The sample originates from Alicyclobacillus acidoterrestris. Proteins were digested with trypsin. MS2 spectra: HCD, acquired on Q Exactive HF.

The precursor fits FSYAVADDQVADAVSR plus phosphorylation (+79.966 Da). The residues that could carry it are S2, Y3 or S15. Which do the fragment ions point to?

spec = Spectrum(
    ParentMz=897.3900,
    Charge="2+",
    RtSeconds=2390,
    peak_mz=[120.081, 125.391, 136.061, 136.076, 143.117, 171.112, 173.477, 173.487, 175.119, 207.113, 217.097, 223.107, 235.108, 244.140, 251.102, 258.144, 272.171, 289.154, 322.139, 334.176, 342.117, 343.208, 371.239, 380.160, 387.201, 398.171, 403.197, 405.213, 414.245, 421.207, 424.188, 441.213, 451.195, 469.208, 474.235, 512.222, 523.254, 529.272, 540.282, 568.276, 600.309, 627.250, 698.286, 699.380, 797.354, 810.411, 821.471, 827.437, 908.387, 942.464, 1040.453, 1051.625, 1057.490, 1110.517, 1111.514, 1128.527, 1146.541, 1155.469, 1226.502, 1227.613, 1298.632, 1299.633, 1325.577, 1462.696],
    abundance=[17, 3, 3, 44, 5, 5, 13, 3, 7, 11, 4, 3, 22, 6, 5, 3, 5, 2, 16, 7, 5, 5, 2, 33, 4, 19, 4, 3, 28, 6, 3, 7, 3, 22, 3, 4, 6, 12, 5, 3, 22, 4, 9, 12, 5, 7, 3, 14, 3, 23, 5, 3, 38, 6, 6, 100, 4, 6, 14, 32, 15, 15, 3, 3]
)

The site of modification is S15; the peptide is FSYAVADDQVADAVS[Phospho]R. S15 fits b3 at 398.171, b4 at 469.208 and y11 at 1226.502; the alternative, Y3, fails to. It is S15, and not S2, that fits b2 at 235.108, b3 at 398.171 and b4 at 469.208.

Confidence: 0.99
What each peak is: [(175.119, "y1"), (342.117, "y2"), (512.222, "y4"), (627.250, "y5"), (698.286, "y6"), (797.354, "y7"), (1155.469, "y10"), (1226.502, "y11"), (1325.577, "y12"), (235.108, "b2"), (398.171, "b3"), (469.208, "b4"), (568.276, "b5"), (244.140, "y2-H3PO4"), (343.208, "y3-H3PO4"), (414.245, "y4-H3PO4"), (529.272, "y5-H3PO4"), (600.309, "y6-H3PO4"), (699.380, "y7-H3PO4"), (827.437, "y8-H3PO4"), (908.387, "y8-NH3"), (942.464, "y9-H3PO4"), (1057.490, "y10-H3PO4"), (1128.527, "y11-H3PO4"), (1298.632, "y13-H3PO4"), (217.097, "b2-H2O"), (380.160, "b3-H2O"), (451.195, "b4-H2O"), (207.113, "a2"), (441.213, "a4"), (540.282, "a5"), (143.117, "AV-CO internal"), (171.112, "AV internal"), (223.107, "SY-CO internal"), (251.102, "SY internal"), (322.139, "SYA internal"), (334.176, "YAV internal"), (405.213, "YAVA internal"), (421.207, "SYAV internal"), (120.081, "Imm-F"), (136.076, "Imm-Y"), (1299.633, "y13-H3PO4 iso1")]